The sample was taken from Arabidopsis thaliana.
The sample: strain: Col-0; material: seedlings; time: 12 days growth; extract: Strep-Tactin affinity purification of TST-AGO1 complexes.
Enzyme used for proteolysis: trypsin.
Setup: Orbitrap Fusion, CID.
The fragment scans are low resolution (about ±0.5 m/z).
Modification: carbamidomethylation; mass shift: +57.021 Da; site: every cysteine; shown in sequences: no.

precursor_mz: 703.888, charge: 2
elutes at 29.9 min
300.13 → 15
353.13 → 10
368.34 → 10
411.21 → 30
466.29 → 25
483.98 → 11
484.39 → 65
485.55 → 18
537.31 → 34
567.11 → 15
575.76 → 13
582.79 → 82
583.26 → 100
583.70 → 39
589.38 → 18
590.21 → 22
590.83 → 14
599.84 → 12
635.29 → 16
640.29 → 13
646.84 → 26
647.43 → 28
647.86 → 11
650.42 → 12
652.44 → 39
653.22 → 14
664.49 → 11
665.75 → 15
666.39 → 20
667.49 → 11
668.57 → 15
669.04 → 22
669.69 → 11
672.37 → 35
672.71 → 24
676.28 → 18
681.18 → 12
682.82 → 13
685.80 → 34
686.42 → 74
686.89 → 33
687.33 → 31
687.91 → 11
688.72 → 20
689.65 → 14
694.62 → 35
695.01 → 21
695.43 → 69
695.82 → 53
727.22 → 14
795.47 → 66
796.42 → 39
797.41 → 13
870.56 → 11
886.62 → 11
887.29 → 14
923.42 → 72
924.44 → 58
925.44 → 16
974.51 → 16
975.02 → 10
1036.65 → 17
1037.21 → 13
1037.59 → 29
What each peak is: 537.31 = y4 | 666.39 = y5 | 795.47 = y6 | 923.42 = y7 | 1036.65 = y8 | 583.26 = y9 2+ | 647.43 = y10 2+ | 484.39 = b4 | 870.56 = b7 | 353.13 = b3-H2O | 466.29 = b4-H2O | 694.62 = prec-H2O 2+ | 485.55 = b4 13C | 667.49 = y5 13C | 796.42 = y6 13C
ID: IEKLKEEFNTR
Match confidence: 99%
Mods: none | Chemical formula: C62H103N17O20 | Explained intensity: 33% | Bonds covered: 7 of 10 | Measured neutral mass: 1405.761 Da | Stretches of unproven order: F8-R11